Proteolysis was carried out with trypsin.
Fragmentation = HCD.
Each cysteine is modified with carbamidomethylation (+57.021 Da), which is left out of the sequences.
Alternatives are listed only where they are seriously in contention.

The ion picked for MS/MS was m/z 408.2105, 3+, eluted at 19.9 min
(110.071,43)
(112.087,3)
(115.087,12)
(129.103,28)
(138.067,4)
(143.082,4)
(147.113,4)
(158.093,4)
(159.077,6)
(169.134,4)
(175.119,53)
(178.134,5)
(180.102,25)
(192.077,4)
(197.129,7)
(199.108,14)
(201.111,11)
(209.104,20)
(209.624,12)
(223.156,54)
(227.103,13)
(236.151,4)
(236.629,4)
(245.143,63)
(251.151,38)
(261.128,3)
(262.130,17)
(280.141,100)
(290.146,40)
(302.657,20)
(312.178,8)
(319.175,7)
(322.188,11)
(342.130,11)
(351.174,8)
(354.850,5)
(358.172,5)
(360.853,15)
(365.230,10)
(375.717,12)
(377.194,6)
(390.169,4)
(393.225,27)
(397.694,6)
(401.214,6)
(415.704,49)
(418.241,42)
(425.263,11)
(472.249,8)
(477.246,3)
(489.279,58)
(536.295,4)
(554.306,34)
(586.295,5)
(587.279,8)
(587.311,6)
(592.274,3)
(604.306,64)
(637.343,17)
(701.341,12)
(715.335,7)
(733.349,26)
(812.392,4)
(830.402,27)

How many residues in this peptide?
Number of residues: 11.

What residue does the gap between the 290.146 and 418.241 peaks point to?
The interval measures 128.095 and matches lysine (K), residue mass 128.095.

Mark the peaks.
y1 175.119, y2 290.146, y3 418.241, y3++ 209.624, y4 489.279, y4++ 245.143, y5 604.306, y5++ 302.657, y6 733.349, y7 830.402, y7++ 415.704, y8++ 472.249, y9+++ 360.853, b2 143.082, b3 280.141, b4 393.225, y1-NH3 158.093, y3-NH3 401.214, y3-NH3++ 201.111, y4-NH3++ 236.629, y5-H2O 586.295, y5-NH3 587.279, y6-H2O 715.335, y6-H2O++ 358.172, y7-H2O 812.392, b3-H2O 262.130, a2 115.087, a4 365.230, int. PE-CO 199.108, int. AH 209.104, int. HI-CO 223.156, int. PE 227.103, int. HI 251.151, int. AHI 322.188, int. PEN[Deamidated] 342.130, int. HIPE 477.246, imm. H 110.071, imm. R-NH3 112.087

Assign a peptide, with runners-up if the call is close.
AAHIPEN[Deamidated]AKDR (99%)